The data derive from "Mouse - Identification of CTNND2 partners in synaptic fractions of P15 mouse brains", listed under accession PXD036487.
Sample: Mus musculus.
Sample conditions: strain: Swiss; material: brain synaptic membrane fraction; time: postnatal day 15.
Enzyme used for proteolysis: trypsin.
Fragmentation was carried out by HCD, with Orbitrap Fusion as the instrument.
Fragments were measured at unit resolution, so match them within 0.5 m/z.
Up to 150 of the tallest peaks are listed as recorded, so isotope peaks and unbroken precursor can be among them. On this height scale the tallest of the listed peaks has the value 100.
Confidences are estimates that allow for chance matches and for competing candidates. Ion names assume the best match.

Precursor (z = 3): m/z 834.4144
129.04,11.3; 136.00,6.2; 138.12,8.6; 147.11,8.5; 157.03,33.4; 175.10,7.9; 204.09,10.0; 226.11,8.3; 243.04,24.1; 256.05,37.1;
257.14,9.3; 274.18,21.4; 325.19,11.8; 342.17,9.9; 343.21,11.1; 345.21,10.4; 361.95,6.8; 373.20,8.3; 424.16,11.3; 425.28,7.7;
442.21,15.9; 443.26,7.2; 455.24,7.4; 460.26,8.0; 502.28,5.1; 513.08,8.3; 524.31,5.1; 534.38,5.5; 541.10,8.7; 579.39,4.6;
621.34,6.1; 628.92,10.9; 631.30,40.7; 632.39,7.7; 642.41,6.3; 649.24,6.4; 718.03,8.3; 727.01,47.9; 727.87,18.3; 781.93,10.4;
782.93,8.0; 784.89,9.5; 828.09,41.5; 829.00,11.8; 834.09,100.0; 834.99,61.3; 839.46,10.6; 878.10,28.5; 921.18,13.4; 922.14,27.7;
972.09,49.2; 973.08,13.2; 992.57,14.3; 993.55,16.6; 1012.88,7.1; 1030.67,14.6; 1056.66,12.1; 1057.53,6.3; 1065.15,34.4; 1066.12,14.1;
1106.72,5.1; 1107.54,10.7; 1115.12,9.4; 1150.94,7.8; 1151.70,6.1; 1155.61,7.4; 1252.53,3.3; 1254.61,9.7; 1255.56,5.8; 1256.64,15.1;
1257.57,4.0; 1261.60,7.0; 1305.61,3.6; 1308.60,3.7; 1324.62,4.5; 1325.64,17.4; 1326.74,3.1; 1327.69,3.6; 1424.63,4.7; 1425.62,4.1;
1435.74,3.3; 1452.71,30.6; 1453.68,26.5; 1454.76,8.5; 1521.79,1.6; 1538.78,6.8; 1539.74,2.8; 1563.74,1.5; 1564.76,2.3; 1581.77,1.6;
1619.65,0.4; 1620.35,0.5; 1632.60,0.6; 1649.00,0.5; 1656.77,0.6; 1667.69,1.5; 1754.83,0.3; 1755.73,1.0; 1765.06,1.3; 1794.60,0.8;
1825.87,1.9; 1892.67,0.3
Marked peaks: y1-H2O+ 129.04, y1+ 147.11, b2-H2O+ 157.03, b2+ 175.10, b3-H2O+ 256.05, b3+ 274.18, y3-NH3+ or a4+ 345.21, y3+ 361.95, b4+ 373.20, b5-H2O+ 442.21, b5+ 460.26, y5+ 534.38, y12++ 628.92, y6+ 631.30, y6+ 13C 632.39, y14-H2O++ 718.03, y14++ 727.01, y8+ 839.46, y17++ 878.10, y19++ 972.09, y21++ 1065.15, y11+ 1155.61, y12+ 1256.64, y12+ 13C 1257.57, y14-NH3+ 1435.74, y14+ 1452.71, y14+ 13C 1453.68, b16+ 1563.74, y16+ 1667.69, y17+ 1754.83
What it could be:
1. SSVVSVTSSSQPVTCNVAHPATNTK	confident
Formula: C103H173N31O39S
Mass error: -0.6 ppm
Explained intensity: 41%
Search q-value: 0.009
Measured neutral mass: 2500.221 Da
Peptide ends: one end was not made by the enzyme
Residues whose order the peaks leave open: T7-S8, S10-Q11, P12-V13, C15-N16, A18-H19, A21-T22, N23-T24